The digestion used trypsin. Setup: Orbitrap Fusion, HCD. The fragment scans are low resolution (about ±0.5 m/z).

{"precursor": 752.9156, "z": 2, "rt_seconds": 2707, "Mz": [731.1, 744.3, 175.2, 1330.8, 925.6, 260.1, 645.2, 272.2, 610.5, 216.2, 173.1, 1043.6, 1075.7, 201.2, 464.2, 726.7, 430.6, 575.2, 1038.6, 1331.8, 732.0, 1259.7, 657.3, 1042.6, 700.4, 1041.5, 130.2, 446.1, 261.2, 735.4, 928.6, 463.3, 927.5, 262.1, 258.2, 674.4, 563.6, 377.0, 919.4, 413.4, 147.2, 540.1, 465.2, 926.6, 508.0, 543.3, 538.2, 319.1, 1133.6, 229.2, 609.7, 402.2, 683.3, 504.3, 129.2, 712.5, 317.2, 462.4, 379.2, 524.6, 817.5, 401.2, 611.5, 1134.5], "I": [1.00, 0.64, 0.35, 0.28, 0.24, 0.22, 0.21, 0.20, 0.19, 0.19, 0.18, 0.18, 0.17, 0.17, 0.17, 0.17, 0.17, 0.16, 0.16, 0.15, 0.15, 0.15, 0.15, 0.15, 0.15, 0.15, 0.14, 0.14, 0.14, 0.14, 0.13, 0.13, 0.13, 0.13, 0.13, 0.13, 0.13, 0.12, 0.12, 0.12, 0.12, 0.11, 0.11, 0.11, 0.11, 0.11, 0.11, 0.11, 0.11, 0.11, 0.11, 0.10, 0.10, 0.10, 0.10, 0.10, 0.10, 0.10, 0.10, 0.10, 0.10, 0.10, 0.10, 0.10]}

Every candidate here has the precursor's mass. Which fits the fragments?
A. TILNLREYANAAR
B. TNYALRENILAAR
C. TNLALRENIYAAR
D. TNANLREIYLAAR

Answer B: TNYALRENILAAR.

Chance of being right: 99%
What each peak is: y1 at 175.2, b2 at 216.2, y2-NH3 at 229.2, y3 at 317.2, b3 at 379.2, y5 at 543.3, p-H2O++ at 744.3, y8-NH3 at 925.6, y8-NH3 M+1 at 926.6, y9-NH3 at 1038.6, b9 at 1075.7, b11 at 1259.7, b12 at 1330.8, b12 M+1 at 1331.8